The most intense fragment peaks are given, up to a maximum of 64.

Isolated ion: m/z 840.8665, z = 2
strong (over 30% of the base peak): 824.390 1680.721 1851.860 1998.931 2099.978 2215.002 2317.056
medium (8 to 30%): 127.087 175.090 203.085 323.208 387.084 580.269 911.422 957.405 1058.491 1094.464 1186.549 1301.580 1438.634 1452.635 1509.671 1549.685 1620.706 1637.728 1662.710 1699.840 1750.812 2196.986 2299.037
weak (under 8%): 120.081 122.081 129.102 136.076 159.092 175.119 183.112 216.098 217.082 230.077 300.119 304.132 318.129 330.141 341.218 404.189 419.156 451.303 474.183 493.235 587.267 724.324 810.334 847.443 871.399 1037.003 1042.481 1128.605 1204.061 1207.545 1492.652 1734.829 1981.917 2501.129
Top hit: MPGGMIHFSGFDNDR
Confidence: 0.90
Mods: none
Formula: C72H105N21O22S2
Intensity explained: 24%
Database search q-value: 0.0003
Protein match: Inactive serine protease 35 (PRSS35, Q8N3Z0)
Protein positions: 302-316
Order taken from the database: G3-M5, S9-D12, N13-D14
Peaks accounted for:
* 120.081 = imm. F
* 175.119 = y1
* 404.189 = y3
* 474.183 = b5
* 587.267 = b6
* 724.324 = b7
* 810.334 = y7
* 871.399 = b8
* 957.405 = y8
* 1094.464 = y9
* 1207.545 = y10
* 1452.635 = y13
* 1549.685 = y14
* 1680.721 = prec

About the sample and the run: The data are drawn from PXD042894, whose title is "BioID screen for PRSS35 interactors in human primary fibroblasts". Sample species: Homo sapiens. The sample: strain: primary fibroblasts; material: cells; genotype: doxycycline-inducible PRSS35-BirA-HA; treatment: doxycycline + biotin; dose: 20 ng/ml doxycycline, 50 uM biotin; time: 16 h pre-treatment then 24 h with biotin; extract: streptavidin pull-down of biotinylated proteins. Digest: trypsin. Mass spectrometer: Q Exactive HF.